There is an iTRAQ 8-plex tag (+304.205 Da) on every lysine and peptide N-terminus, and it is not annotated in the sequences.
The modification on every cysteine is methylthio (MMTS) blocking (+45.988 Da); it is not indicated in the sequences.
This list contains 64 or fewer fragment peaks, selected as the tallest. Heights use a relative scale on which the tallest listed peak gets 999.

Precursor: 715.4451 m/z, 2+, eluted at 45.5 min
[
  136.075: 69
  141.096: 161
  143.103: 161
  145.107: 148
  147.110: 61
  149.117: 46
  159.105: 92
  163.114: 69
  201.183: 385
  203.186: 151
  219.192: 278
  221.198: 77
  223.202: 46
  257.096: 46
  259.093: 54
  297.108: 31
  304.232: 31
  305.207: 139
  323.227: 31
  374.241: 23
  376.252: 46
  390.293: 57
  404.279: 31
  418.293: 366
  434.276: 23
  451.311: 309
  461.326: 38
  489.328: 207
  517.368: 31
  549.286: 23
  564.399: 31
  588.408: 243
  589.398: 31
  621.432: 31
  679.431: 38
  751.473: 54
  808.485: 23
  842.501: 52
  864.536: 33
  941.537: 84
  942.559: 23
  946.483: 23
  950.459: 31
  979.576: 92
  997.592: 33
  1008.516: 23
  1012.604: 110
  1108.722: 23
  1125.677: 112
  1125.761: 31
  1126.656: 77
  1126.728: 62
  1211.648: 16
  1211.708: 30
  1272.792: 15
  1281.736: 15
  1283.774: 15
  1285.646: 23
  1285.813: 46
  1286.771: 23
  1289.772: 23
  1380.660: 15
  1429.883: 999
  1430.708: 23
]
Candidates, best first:
1. LAVYIDK (prob. 99%)
PTMs: only the fixed ones; Elemental formula: C53[13C]14H112N14[15N]2O17; Calculated monoisotopic mass: 1428.8802 Da; Mass error: -3.2 ppm; Matched intensity: 45%; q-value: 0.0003; Protein: Lamin-B1 (LMNB1, P20700); Location: 43-49
Fragment matches:
y1 +K	451.31
y3 +ID	679.43
y4 +Y	842.50
y6 +AV	1012.60
b1 +L	418.29
b2 +A	489.33
b3 +V	588.41
b4 +Y	751.47
b5 +I	864.54
b6 +D	979.58
precursor	1429.88
imm. Y	136.08

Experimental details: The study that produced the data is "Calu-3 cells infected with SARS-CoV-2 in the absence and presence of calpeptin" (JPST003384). Sample species: Homo sapiens. Proteins were proteolysed with trypsin. MS instrument: TripleTOF 5600.